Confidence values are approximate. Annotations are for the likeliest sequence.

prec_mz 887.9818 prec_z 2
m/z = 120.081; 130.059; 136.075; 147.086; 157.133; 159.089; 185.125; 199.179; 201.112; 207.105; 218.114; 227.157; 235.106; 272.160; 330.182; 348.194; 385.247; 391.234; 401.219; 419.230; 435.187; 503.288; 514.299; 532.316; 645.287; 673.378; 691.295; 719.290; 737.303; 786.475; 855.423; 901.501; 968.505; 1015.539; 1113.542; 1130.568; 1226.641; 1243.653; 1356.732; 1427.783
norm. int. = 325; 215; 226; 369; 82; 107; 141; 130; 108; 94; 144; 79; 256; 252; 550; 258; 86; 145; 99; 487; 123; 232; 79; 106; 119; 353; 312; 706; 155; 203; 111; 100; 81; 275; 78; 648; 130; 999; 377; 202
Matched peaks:
1243.653: y11
1130.568: y10
330.182: b3-H2O
419.230: b4
1356.732: y12
673.378: y6
120.081: imm. F
1015.539: y9
348.194: b3
235.106: b2
272.160: SLA internal
503.288: y4
786.475: y7
1427.783: y13
391.234: a4
1226.641: y11-NH3
532.316: b5
901.501: y8
401.219: b4-H2O
385.247: SLAI internal
514.299: b5-H2O
1113.542: y10-NH3
Likeliest peptide: FSLAIIDNDLGLNIEK
Chance of being right: 99%
Modified residues: none; Molecular formula: C80H131N19O26; Precursor mass error: -1.2 ppm; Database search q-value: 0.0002; Measured neutral mass: 1773.949 Da

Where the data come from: Proteins were proteolysed with trypsin.